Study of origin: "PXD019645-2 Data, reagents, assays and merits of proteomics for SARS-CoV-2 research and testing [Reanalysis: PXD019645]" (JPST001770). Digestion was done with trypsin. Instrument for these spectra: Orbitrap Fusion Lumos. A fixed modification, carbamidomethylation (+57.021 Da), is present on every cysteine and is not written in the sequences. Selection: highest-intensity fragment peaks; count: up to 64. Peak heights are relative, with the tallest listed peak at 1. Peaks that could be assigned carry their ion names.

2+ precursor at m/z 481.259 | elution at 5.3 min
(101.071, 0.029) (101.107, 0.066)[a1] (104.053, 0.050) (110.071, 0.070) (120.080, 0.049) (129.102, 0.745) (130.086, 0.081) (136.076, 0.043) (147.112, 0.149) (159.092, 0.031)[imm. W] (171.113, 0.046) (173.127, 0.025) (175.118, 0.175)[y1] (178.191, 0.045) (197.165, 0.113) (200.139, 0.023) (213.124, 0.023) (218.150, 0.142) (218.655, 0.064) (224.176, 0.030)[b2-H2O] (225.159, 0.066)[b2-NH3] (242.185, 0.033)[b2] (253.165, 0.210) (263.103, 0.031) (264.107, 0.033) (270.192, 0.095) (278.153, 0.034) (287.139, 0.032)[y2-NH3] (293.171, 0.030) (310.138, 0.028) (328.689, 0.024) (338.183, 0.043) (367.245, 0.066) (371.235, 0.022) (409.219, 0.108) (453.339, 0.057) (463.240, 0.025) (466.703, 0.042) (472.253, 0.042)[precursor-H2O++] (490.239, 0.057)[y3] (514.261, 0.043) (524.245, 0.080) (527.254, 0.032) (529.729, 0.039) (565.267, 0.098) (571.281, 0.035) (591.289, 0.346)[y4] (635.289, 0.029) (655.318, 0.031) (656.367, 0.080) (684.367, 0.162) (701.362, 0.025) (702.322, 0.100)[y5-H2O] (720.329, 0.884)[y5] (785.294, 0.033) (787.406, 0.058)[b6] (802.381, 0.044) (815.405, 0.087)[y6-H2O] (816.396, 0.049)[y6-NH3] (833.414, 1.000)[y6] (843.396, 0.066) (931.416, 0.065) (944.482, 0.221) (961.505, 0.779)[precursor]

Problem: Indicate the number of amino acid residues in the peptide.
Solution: 7 residues.

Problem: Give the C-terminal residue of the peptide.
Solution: Arginine, i.e. R.

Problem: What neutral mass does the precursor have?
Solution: It is 960.503 Da, since (m/z − 1.00728) × 2 gives that value.

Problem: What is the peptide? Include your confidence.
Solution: KLETWER
Posterior probability: 0.99

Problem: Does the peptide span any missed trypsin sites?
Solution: 1 left uncut: after K1.

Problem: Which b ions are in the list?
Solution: b2 and b6.